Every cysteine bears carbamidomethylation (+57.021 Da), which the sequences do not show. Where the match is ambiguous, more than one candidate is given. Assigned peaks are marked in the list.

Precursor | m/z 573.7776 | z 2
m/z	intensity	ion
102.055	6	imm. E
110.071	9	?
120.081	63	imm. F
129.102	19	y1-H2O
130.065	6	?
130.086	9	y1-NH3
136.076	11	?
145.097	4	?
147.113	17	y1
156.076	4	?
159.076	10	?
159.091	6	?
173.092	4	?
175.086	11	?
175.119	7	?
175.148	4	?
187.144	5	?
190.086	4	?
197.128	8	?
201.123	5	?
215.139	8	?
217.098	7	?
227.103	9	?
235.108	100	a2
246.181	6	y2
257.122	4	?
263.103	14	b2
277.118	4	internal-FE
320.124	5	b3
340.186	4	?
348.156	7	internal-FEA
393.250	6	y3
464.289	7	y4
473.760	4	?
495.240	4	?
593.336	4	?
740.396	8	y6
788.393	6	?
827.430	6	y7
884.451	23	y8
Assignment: DFGSFEAFVK (high, 99%)
Modified residues: none
Elemental formula: C55H75N11O16
Precursor error: +1.2 ppm
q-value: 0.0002
Order taken from the database: D1-F2, F5-E6

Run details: The biological source of the sample is Nicotiana benthamiana. The sample: material: leaf GFP affinity capture eluate; extract: GFP-Trap pull-down, in-gel trypsin digest. The digesting enzyme was trypsin. Instrument used: Q Exactive.